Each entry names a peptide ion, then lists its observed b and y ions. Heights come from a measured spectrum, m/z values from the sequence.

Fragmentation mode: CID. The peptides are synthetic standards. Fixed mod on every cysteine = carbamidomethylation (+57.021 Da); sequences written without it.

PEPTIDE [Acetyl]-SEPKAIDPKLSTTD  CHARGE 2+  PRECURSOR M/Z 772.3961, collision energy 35
(356.145,1) b3|(423.172,2) y4|(484.240,1) b4|(536.256,3) y5|(555.277,9) b5
(561.314,2) b10^2|(604.830,2) b11^2|(643.354,33) y12^2|(655.354,1) b12^2|(668.361,10) b6
(705.877,4) b13^2|(761.404,100) y7|(783.388,69) b7|(876.431,7) y8|(989.515,5) y9
(1008.536,4) b9|(1060.552,8) y10|(1121.620,4) b10|(1208.652,2) b11|(1285.700,1) y12

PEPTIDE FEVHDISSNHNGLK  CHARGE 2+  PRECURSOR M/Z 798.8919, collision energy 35
(277.118,9) b2|(317.218,5) y3|(376.187,3) b3|(414.698,3) b7^2|(431.261,12) y4
(485.259,10) y9^2|(513.246,23) b4|(515.235,1) b9^2|(542.773,3) y10^2|(568.320,11) y5
(583.765,1) b10^2|(611.302,88) y11^2|(628.273,55) b5|(640.786,6) b11^2|(660.836,100) y12^2
(669.297,24) b12^2|(682.363,11) y6|(725.839,46) b13^2|(741.357,58) b6|(769.395,27) y7
(828.389,13) b7|(856.427,98) y8|(915.421,3) b8|(969.511,72) y9|(1029.464,9) b9
(1084.538,90) y10|(1166.522,15) b10|(1221.597,22) y11|(1280.565,12) b11|(1320.666,5) y12
(1337.587,2) b12|(1450.671,4) b13

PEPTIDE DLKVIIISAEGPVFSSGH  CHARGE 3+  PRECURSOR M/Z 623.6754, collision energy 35
(213.098,2) y2|(229.118,1) b2|(300.130,7) y3|(341.729,2) b6^2|(357.213,2) b3
(365.680,34) y7^2|(387.162,19) y4|(394.190,21) y8^2|(398.271,8) b7^2|(441.787,10) b8^2
(456.282,3) b4|(458.712,11) y9^2|(477.305,8) b9^2|(494.230,12) y10^2|(534.231,32) y5
(537.746,20) y11^2|(541.826,33) b10^2|(569.366,19) b5|(570.337,64) b11^2|(594.288,12) y12^2
(633.299,4) y6|(650.830,4) y13^2|(668.398,18) b13^2|(682.450,28) b6|(707.372,2) y14^2
(730.352,100) y7|(741.932,26) b14^2|(785.448,19) b15^2|(787.373,98) y8|(795.534,55) b7
(820.954,2) y16^2|(828.964,6) b16^2|(857.475,3) b17^2|(882.566,13) b8|(916.416,34) y9
(953.603,8) b9|(987.453,5) y10|(1074.485,6) y11|(1082.646,10) b10|(1139.667,18) b11

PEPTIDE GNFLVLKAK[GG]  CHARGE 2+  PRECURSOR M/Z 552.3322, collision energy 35
(172.072,4) b2|(261.156,29) y1|(287.190,1) y4^2|(319.140,25) b3|(332.193,18) y2
(336.724,1) y5^2|(386.739,12) b7^2|(393.266,1) y6^2|(422.258,2) b8^2|(432.224,23) b4
(460.288,48) y3|(466.800,24) y7^2|(523.821,56) y8^2|(531.293,36) b5|(573.372,100) y4
(644.377,18) b6|(672.440,78) y5|(772.472,9) b7|(785.524,34) y6|(843.509,20) b8
(932.593,5) y7

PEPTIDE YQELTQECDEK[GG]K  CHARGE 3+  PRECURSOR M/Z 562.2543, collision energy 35
(195.129,1) y2^2|(292.129,19) b2|(389.251,9) y2|(397.179,6) y5^2|(421.172,7) b3
(461.700,4) y6^2|(518.293,10) y3|(525.730,5) y7^2|(534.256,9) b4|(576.253,13) y8^2
(633.320,29) y4|(635.304,5) b5|(697.317,100) y10^2|(761.346,6) y11^2|(763.362,5) b6
(769.825,2) b11^2|(793.351,13) y5|(892.405,3) b7|(922.393,7) y6

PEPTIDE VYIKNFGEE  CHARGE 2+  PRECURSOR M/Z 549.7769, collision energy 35
(263.139,48) b2|(277.103,2) y2|(334.124,4) y3|(376.223,11) b3|(418.711,3) y7^2
(476.250,10) b8^2|(481.193,2) y4|(500.243,8) y8^2|(504.318,3) b4|(595.236,5) y5
(618.361,3) b5|(723.331,34) y6|(765.429,7) b6|(822.451,5) b7|(836.415,100) y7
(951.493,22) b8|(999.478,5) y8

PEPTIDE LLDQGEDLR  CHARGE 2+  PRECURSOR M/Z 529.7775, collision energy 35
(175.119,3) y1|(227.175,22) b2|(288.203,33) y2|(342.202,11) b3|(359.180,4) y6^2
(403.230,8) y3|(416.693,9) y7^2|(470.261,9) b4|(473.235,9) y8^2|(589.294,35) y5
(656.325,2) b6|(717.353,17) y6|(771.352,22) b7|(832.380,100) y7|(884.436,2) b8
(945.464,5) y8

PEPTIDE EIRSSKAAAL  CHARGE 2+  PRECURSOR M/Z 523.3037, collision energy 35
(203.139,5) y2|(243.134,3) b2|(274.176,2) y3|(324.190,2) y7^2|(345.213,2) y4
(351.201,3) b6^2|(386.719,10) b7^2|(399.235,17) b3|(402.240,3) y8^2|(422.238,24) b8^2
(457.756,36) b9^2|(458.782,100) y9^2|(473.308,5) y5|(486.267,5) b4|(560.340,1) y6
(573.299,6) b5|(647.372,5) y7|(701.394,17) b6|(772.431,17) b7|(803.473,2) y8
(843.468,12) b8|(914.505,2) b9

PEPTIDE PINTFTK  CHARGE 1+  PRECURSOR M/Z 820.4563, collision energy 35
(248.160,6) y2|(325.187,75) b3|(395.229,31) y3|(426.235,56) b4|(496.277,53) y4
(573.303,66) b5|(610.320,100) y5|(674.351,88) b6|(723.404,22) y6

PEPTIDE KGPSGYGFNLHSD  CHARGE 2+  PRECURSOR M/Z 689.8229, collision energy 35
(358.136,16) y3|(454.717,2) b9^2|(471.220,4) y4|(511.259,3) b10^2|(548.738,6) y10^2
(579.788,100) b11^2|(585.263,5) y5|(590.293,6) b6|(597.265,10) y11^2|(623.304,88) b12^2
(625.775,17) y12^2|(647.315,4) b7|(732.331,3) y6|(789.353,9) y7|(794.383,6) b8
(908.426,14) b9|(952.416,3) y8|(1009.437,6) y9|(1021.510,77) b10|(1096.469,3) y10
(1158.569,3) b11|(1193.522,3) y11|(1250.544,13) y12

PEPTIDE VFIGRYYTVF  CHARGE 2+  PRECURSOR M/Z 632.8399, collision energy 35
(247.144,10) b2|(265.155,12) y2|(360.228,4) b3|(366.202,5) y3|(500.766,44) b8^2
(509.771,22) y8^2|(529.266,4) y4|(550.300,100) b9^2|(573.351,6) b5|(583.306,4) y9^2
(692.329,1) y5|(736.414,6) b6|(899.477,27) b7|(905.452,18) y7|(1000.525,48) b8
(1018.536,25) y8|(1099.594,38) b9